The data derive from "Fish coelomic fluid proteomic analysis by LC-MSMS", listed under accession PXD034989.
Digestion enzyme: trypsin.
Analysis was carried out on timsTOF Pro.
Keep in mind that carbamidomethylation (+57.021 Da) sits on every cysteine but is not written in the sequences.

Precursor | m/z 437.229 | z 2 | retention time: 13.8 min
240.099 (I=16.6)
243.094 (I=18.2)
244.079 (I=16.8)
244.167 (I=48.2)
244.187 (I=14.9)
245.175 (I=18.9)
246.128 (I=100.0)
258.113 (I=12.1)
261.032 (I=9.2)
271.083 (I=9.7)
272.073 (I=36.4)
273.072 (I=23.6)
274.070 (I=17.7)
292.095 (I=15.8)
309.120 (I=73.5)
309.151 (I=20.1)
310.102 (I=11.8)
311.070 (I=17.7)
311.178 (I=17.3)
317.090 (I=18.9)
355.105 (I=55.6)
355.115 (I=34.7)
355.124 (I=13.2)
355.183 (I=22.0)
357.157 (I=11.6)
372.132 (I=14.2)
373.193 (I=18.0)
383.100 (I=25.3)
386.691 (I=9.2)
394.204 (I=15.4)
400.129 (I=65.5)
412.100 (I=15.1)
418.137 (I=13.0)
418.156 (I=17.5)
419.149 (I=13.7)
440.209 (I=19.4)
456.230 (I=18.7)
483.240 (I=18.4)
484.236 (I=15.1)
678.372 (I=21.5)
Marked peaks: 244.17 (y2) | 258.11 (b2) | 418.14 (b3) | 240.10 (b2-H2O) | 400.13 (b3-H2O)
Ranked matches: {"EQCIVPK": 0.55, "another sequence or form": 0.45}